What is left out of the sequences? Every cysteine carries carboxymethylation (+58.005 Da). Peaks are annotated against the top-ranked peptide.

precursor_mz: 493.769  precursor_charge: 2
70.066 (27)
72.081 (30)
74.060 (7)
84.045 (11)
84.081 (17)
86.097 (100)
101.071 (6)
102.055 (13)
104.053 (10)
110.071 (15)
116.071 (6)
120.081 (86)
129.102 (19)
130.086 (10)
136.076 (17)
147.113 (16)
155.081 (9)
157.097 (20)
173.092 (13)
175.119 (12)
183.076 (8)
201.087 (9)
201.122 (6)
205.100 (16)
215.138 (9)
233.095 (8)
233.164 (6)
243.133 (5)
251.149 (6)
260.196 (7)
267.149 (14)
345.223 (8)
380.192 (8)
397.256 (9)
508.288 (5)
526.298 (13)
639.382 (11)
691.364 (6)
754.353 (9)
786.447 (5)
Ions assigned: {"y1": 147.113, "y2": 260.196, "y3": 397.256, "y4": 526.298, "y5": 639.382, "y6": 786.447, "b2": 201.087, "y1-H2O": 129.102, "y1-NH3": 130.086, "y4-H2O": 508.288, "b2-H2O": 183.076, "a1": 102.055, "a2": 173.092, "int LE-CO": 215.138, "int LE": 243.133, "int HL": 251.149, "int LEH": 380.192, "Imm-E-H2O": 84.045, "Imm-K-NH3": 84.081, "Imm-L/I": 86.097, "Imm-H": 110.071, "Imm-F": 120.081}
Top candidate: EAFLEHLK
ID confidence: secure, 99%
Chemical formula: C46H71N11O13; Matched intensity: 65%; Backbone bonds with an ion: 6 of 7; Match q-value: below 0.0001; Neutral mass: 985.523 Da; Residues the ladder does not order: E1-A2

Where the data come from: Organisms in this study: Callithrix jacchus and Mus musculus. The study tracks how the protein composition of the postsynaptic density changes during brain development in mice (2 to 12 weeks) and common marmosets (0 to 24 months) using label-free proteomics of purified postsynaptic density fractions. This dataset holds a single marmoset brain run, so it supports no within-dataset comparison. Sample conditions: health: normal; time: adult; extract: postsynaptic density fraction. Peptides were produced with trypsin as the protease. Spectra from Q Exactive HF-X, fragmentation method HCD.